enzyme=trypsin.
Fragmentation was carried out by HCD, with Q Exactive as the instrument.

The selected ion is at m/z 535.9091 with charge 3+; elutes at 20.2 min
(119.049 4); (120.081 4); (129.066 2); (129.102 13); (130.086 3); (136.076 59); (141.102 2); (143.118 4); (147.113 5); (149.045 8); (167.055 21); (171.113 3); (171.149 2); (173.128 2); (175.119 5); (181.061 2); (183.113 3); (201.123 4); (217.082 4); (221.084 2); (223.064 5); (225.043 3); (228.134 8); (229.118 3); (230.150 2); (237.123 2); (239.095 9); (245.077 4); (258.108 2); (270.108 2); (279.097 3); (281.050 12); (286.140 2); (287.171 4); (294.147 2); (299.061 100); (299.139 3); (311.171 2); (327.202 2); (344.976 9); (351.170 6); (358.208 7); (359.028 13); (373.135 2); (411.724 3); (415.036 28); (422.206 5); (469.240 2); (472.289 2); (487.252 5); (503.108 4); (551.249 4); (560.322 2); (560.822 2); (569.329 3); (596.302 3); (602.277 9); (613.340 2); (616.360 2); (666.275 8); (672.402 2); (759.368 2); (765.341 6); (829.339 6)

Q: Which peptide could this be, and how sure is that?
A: AGVVEGTYYDEAGM(+15.99)K
Confidence in the match: 0.99

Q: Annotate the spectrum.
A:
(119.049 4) [?]; (120.081 4) [?]; (129.066 2) [b(2)]; (129.102 13) [y(1)-H2O]; (130.086 3) [y(1)-NH3]; (136.076 59) [imm(Y)]; (141.102 2) [?]; (143.118 4) [?]; (147.113 5) [y(1)]; (149.045 8) [?]; (167.055 21) [?]; (171.113 3) [?]; (171.149 2) [?]; (173.128 2) [?]; (175.119 5) [?]; (181.061 2) [?]; (183.113 3) [?]; (201.123 4) [?]; (217.082 4) [?]; (221.084 2) [?]; (223.064 5) [?]; (225.043 3) [?]; (228.134 8) [b(3)]; (229.118 3) [?]; (230.150 2) [y(2)-CH4SO]; (237.123 2) [?]; (239.095 9) [?]; (245.077 4) [?]; (258.108 2) [int EAG]; (270.108 2) [?]; (279.097 3) [?]; (281.050 12) [?]; (286.140 2) [int VEG]; (287.171 4) [y(3)-CH4SO]; (294.147 2) [y(2)]; (299.061 100) [?]; (299.139 3) [?]; (311.171 2) [?]; (327.202 2) [b(4)]; (344.976 9) [?]; (351.170 6) [y(3)]; (358.208 7) [y(4)-CH4SO]; (359.028 13) [?]; (373.135 2) [int DEAG]; (411.724 3) [?]; (415.036 28) [?]; (422.206 5) [y(4)]; (469.240 2) [?]; (472.289 2) [?]; (487.252 5) [y(5)-CH4SO]; (503.108 4) [?]; (551.249 4) [y(5)]; (560.322 2) [?]; (560.822 2) [?]; (569.329 3) [?]; (596.302 3) [b(7)-H2O]; (602.277 9) [y(6)-CH4SO]; (613.340 2) [?]; (616.360 2) [?]; (666.275 8) [y(6)]; (672.402 2) [?]; (759.368 2) [b(8)-H2O]; (765.341 6) [y(7)-CH4SO]; (829.339 6) [y(7)]

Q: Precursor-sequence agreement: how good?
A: The computed m/z is 535.9082; the error is therefore +1.6 ppm.

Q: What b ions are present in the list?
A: b2, b3 and b4.